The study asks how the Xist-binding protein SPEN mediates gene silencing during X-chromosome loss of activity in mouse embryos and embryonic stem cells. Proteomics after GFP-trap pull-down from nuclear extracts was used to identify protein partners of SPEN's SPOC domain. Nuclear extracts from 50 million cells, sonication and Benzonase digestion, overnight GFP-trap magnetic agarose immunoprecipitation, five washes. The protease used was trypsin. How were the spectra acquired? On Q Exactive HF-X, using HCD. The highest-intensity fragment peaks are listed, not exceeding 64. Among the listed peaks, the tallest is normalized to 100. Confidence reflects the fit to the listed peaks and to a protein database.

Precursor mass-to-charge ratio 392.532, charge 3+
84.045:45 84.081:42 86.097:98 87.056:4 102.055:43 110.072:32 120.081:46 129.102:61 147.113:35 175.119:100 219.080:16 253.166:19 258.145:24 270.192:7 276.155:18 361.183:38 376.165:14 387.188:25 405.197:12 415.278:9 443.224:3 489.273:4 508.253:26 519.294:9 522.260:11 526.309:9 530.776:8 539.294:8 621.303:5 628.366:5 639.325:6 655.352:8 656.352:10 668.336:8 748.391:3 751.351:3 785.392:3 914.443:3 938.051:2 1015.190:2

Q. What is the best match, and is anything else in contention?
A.
* KPAQGGEFGER, 99%

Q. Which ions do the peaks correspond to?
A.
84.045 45 E-H2O immonium
84.081 42 K-NH3 immonium
86.097 98 ?
87.056 4 ?
102.055 43 E immonium
110.072 32 ?
120.081 46 F immonium
129.102 61 ?
147.113 35 ?
175.119 100 y1
219.080 16 ?
253.166 19 ?
258.145 24 ?
270.192 7 ?
276.155 18 ?
361.183 38 y3
376.165 14 ?
387.188 25 ?
405.197 12 ?
415.278 9 ?
443.224 3 ?
489.273 4 ?
508.253 26 y4
519.294 9 ?
522.260 11 ?
526.309 9 ?
530.776 8 ?
539.294 8 b6
621.303 5 ?
628.366 5 ?
639.325 6 ?
655.352 8 ?
656.352 10 ?
668.336 8 b7
748.391 3 ?
751.351 3 ?
785.392 3 ?
914.443 3 ?
938.051 2 ?
1015.190 2 ?

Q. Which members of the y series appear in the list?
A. y1, y3 and y4.